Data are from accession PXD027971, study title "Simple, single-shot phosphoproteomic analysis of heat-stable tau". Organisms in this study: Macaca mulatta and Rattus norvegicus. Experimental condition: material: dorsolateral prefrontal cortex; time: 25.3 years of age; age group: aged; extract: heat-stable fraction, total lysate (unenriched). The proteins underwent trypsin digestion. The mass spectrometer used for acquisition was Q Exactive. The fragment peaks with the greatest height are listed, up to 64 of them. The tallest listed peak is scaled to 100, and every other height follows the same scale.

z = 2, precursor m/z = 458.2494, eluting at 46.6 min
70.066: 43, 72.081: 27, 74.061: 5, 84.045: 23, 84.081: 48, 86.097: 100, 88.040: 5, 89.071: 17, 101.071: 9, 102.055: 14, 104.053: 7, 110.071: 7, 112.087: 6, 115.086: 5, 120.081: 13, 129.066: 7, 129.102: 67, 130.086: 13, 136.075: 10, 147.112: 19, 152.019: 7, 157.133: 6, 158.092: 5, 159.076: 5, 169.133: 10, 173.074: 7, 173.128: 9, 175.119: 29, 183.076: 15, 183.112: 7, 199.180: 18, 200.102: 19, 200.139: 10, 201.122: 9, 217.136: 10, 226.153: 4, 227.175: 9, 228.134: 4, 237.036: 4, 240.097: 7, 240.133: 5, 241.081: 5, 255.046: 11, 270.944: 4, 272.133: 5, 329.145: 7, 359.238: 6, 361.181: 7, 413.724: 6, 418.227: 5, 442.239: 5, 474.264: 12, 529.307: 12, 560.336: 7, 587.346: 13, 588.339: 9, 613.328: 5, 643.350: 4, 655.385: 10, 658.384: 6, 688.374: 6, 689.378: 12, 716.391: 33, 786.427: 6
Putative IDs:
  QEALDALR (fair, 80%)
  QAELEAVR (speculative, 20%)
Matched peaks (first sequence): y1 +R (175.119), y3 +AL (359.238), y4 +D (474.264), y5 +L (587.346), y6 +A (658.384), b3 +QEA (329.145), y1-NH3 (158.092), b2-H2O (240.097), b2-NH3 (241.081), a1 (101.071), Imm-E-H2O (84.045), Imm-L/I (86.097), Imm-D (88.040), Imm-E (102.055), Imm-R-NH3 (112.087)